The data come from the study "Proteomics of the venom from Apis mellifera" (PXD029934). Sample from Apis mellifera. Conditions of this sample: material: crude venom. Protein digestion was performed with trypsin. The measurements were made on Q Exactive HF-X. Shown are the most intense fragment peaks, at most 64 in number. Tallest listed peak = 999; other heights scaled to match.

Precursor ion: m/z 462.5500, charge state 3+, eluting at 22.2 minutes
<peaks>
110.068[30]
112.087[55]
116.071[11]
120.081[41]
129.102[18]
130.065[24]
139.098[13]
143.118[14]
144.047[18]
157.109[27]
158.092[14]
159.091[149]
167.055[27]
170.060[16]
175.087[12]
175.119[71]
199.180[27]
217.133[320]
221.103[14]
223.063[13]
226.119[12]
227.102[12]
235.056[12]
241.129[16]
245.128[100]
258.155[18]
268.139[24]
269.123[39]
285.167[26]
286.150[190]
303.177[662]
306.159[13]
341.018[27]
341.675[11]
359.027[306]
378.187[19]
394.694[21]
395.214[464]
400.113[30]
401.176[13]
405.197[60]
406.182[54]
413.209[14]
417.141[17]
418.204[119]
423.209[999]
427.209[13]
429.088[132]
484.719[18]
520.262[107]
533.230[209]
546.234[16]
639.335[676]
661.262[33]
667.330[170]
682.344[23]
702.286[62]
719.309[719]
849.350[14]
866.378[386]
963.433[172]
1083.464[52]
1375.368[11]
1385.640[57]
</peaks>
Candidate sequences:
1. REHPFWDDQR 0.99
Modified residues: none | Elemental formula: C61H84N20O18 | Calculated monoisotopic mass: 1384.6272 Da | Precursor error: +0.7 ppm | Backbone bonds with an ion: 8 of 9 | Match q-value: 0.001
Assignments: 112.087 [imm(R-NH3)], 120.081 [imm(F)], 157.109 [y1-H2O], 158.092 [y1-NH3], 159.091 [imm(W)], 175.119 [y1], 217.133 [int(PF-CO)], 245.128 [int(PF)], 258.155 [a2], 268.139 [b2-H2O], 269.123 [b2-NH3], 285.167 [y2-H2O], 286.150 [b2], 303.177 [y2], 395.214 [a3], 401.176 [y3-NH3], 405.197 [b3-H2O], 406.182 [b3-NH3], 417.141 [int(WDD)], 418.204 [y3], 423.209 [b3], 427.209 [b6++], 484.719 [b7++], 520.262 [b4], 533.230 [y4], 546.234 [int(PFWD)], 639.335 [a5], 661.262 [int(PFWDD)], 667.330 [b5], 702.286 [y5-NH3], 719.309 [y5], 849.350 [y6-NH3], 866.378 [y6], 963.433 [y7], 1083.464 [b8], 1385.640 [parent]